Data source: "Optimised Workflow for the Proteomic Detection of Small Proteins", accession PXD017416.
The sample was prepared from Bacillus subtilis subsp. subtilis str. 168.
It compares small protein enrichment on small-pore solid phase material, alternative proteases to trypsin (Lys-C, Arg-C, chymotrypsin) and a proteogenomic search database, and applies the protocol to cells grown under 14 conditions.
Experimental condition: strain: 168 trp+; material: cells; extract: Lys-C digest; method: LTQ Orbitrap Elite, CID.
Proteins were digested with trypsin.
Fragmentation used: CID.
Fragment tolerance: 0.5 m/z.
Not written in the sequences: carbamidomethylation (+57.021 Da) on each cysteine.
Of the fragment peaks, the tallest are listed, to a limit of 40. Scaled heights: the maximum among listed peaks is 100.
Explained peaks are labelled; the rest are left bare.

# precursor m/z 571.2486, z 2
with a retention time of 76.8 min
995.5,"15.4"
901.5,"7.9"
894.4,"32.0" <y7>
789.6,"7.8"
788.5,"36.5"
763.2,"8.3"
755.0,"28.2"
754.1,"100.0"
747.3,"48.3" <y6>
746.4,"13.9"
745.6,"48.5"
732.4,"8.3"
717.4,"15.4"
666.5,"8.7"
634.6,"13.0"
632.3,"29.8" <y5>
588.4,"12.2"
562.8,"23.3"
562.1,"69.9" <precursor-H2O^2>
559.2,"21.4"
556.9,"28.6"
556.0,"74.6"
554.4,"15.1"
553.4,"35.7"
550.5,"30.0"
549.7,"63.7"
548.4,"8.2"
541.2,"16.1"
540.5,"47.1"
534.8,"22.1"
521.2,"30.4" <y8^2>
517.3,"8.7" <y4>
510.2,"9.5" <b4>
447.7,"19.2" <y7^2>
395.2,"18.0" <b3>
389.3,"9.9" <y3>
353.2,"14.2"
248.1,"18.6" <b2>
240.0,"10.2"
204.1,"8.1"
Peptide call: (carb)-GFFDDQNQK, probability 0.80